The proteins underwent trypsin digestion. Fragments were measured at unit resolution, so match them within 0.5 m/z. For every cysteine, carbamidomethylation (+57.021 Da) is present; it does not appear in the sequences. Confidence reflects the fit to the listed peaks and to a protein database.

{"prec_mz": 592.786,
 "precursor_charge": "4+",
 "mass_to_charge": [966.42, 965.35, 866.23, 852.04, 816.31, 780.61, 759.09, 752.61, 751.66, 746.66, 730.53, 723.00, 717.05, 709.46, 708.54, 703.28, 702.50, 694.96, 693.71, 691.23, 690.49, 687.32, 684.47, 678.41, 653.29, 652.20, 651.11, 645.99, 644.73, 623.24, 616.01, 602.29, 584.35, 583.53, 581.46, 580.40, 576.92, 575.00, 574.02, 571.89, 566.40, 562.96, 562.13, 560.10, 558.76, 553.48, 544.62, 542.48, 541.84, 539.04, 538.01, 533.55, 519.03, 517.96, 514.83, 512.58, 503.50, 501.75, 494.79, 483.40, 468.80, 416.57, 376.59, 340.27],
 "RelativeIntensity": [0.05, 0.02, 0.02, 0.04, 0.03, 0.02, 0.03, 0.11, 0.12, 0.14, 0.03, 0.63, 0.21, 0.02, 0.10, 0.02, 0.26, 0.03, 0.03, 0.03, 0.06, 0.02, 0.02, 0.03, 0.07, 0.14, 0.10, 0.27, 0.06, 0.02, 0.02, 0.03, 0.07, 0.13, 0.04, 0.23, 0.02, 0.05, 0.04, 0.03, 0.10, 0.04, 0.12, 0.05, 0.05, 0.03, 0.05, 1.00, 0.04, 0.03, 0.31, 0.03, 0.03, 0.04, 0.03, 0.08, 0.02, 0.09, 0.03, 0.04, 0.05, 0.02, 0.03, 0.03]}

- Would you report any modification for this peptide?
  None.

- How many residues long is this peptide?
  20 residues in total.

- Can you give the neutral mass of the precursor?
  2367.115 Da, obtained as 4 × (m/z − 1.00728).

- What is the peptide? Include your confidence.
  MAPHTQAEVLSSHWDRPYSR
Estimated probability: 99%
Other contenders: none

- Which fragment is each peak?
  501.75 y12 3+, 538.01 b5, 539.04 b5 isotope, 583.53 b11 2+, 645.99 y10 2+, 678.41 y5, 702.50 y11 2+, 723.00 y18 3+, 746.66 y19 3+, 751.66 y12 2+, 965.35 b9

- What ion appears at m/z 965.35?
  The ion b9 gives the peak at m/z 965.35; it corresponds to the first 9 residues (MAPHTQAEV), charge 1+.